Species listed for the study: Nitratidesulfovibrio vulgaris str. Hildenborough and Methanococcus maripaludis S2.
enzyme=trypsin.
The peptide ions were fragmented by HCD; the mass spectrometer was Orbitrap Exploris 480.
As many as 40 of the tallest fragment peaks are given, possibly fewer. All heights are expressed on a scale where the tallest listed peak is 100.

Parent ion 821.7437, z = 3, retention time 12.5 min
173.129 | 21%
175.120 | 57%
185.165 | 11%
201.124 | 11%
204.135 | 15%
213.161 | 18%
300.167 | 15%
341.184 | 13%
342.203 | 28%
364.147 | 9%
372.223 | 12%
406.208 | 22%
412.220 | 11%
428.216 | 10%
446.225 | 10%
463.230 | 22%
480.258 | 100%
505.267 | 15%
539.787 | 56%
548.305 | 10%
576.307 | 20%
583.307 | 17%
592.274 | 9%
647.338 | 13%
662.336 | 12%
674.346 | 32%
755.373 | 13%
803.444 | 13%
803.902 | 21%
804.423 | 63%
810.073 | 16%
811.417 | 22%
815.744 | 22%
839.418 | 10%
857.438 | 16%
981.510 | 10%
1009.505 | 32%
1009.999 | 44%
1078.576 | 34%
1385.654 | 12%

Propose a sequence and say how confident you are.
SLSGTPDKAPADASSPGLHGGTSPAGK
How sure: confident, 99%

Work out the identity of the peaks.
204.135 y2; 372.223 y4; 674.346 y8; 811.417 y9; 406.208 y9^2; 981.510 y11; 1078.576 y12; 539.787 y12^2; 583.307 y13^2; 662.336 y15^2; 755.373 y17^2; 803.902 y18^2; 839.418 y19^2; 1009.505 y22^2; 201.124 b2; 446.225 b5; 857.438 b9; 1385.654 b15; 300.167 y7-H2O^2; 428.216 b5-H2O; 173.129 a2; 815.744 parent-H2O^3; 341.184 internal PDK; 412.220 internal PDKA; 1009.999 y22^2+i

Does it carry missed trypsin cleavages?
1 (after K8).

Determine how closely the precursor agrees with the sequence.
+2.2 ppm, based on a calculated m/z of 821.7419.

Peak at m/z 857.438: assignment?
The annotation at m/z 857.438 is b9, which stands for the first 9 residues (SLSGTPDKA), charge 1+.